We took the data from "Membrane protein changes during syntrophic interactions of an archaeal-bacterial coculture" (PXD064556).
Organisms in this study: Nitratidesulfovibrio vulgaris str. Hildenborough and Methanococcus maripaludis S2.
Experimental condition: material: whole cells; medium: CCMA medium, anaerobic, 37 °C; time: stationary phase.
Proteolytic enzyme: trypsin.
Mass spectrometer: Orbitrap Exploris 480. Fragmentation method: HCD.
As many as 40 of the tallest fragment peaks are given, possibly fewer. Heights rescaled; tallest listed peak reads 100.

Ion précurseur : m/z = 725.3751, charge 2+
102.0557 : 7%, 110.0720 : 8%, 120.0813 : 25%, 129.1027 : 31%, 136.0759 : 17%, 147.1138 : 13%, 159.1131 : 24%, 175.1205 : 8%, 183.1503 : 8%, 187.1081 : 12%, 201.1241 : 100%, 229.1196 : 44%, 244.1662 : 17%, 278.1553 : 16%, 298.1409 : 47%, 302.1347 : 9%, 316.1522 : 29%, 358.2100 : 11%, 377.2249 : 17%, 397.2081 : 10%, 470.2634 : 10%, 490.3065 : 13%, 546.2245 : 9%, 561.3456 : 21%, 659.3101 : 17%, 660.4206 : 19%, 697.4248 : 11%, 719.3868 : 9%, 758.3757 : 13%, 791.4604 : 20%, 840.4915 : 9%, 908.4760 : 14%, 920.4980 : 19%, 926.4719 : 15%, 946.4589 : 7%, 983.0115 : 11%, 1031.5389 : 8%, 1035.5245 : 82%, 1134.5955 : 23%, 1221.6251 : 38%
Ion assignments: 147.11 [y1 +K], 278.16 [y2 +M], 377.22 [y3 +V], 490.31 [y4 +L], 561.35 [y5 +A], 660.42 [y6 +V], 791.46 [y7 +M], 920.50 [y8 +E], 1035.52 [y9 +D], 1134.60 [y10 +V], 1221.63 [y11 +S], 229.12 [b2 +DL], 316.15 [b3 +S], 129.10 [y1-H2O], 298.14 [b3-H2O], 397.21 [b4-H2O], 201.12 [a2], 159.11 [int. SV-CO], 187.11 [int. SV], 302.13 [int. SVD], 102.06 [immonium E]
Ranking:
#1 DLSVDEMVALVMK - near certain
Share of listed intensity explained: 72% | Cleavages seen: 11 of 12 | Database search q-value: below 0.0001 | From protein: Hydroxylamine reductase (hcp, P31101) | Species: Nitratidesulfovibrio vulgaris | Measured neutral mass: 1448.736 Da